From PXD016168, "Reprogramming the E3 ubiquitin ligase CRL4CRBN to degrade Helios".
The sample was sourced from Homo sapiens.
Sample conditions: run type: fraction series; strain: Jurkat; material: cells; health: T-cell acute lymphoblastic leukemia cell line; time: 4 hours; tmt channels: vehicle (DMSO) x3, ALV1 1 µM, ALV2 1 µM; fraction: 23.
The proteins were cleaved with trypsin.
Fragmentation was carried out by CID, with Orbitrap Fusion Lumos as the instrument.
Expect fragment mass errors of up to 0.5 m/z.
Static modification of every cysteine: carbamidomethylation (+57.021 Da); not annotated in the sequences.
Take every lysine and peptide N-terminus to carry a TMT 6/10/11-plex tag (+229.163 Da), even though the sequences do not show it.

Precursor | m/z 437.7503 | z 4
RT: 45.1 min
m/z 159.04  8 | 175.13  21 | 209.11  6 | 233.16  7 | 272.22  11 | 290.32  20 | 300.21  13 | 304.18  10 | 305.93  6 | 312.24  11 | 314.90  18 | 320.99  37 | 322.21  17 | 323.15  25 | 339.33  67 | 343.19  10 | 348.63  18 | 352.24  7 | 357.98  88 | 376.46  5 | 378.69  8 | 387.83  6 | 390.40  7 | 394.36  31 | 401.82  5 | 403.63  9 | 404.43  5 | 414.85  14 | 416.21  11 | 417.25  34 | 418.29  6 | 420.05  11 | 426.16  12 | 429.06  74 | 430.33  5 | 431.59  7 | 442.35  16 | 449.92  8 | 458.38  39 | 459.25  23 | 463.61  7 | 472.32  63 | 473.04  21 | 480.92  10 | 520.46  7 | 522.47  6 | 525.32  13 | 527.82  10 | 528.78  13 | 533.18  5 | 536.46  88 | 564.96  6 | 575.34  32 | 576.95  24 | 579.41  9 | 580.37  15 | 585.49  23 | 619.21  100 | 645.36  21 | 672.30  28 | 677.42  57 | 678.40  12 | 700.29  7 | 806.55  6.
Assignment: IVHINHQPYLER
Certainty: firm, 99%
Mods: only the fixed ones | Mass error: -0.6 ppm | Share of listed intensity explained: 37% | Bond coverage: 10 of 11 | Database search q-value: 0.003 | Protein match: Probable ATP-dependent RNA helicase DDX17 (DDX17, Q92841) | Precursor neutral mass: 1746.972 Da
Fragment ions:
ion	m/z
y1	175.13
y3^2	209.11
b3^2	290.32
y2	304.18
y5^2	339.33
b1	343.19
b7^3	357.98
y6^2 or b5^2	403.63
y3	417.25
y3 iso1	418.29
b2	442.35
y8^2	528.78
b7^2	536.46
b3	579.41
y4	580.37
y5	677.42
y5 iso1	678.40
b5	806.55